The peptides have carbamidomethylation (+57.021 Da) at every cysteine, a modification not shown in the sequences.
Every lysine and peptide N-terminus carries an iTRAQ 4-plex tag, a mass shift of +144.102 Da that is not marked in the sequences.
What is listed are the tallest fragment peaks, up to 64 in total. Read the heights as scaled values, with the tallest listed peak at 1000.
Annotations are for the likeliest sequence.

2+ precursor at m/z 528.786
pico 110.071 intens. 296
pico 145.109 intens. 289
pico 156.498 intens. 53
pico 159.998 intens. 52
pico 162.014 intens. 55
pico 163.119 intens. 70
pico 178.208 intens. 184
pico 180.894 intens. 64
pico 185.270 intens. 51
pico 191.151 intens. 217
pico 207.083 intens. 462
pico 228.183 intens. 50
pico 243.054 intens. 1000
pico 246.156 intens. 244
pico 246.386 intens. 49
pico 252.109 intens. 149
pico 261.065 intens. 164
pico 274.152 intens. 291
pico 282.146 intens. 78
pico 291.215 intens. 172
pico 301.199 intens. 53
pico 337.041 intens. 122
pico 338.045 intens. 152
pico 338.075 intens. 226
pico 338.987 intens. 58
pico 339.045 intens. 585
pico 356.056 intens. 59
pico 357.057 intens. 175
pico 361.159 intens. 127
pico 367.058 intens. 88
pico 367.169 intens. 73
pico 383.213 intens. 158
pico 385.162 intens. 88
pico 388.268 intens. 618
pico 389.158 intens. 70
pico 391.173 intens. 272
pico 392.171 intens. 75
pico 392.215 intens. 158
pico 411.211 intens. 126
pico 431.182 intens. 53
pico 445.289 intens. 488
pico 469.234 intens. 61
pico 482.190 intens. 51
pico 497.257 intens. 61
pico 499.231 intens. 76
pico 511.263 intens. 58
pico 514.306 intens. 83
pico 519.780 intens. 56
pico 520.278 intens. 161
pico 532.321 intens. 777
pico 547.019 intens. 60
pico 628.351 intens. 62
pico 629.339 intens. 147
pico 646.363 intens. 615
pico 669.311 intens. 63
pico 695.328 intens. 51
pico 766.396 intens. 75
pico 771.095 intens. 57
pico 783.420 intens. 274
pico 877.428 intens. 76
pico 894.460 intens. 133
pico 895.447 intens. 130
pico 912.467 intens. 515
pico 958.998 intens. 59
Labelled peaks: 532.321 y4, 388.268 y2, 646.363 y5, 445.289 y3, 110.071 imm H, 274.152 b1, 145.109 cleaved tag, 783.420 y6, 246.156 a1, 291.215 y1, 520.278 precursor-NH3²⁺, 383.213 a2, 392.215 y6²⁺, 252.109 int HN, 629.339 y5-NH3, 411.211 b2, 514.306 y4-H2O, 766.396 y6-NH3, 669.311 b5, 628.351 y5-H2O, 497.257 a3, 519.780 precursor-H2O²⁺
What it could be:
* EHNSGPK | 0.99
Mods: only the fixed ones
Cleavages seen: 6 of 6
Source protein: Succinate--CoA ligase [ADP/GDP-forming] subunit alpha, mitochondrial (Suclg1, Q9WUM5)
Location: 272-278
Taxon: Mus musculus

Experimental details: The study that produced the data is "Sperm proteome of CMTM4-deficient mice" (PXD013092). Species of origin: Mus musculus. Sample conditions: material: sperm; itraq mix: Cmtm4 knockout and wild type. Proteolytic enzyme: trypsin. Instrument = Q Exactive.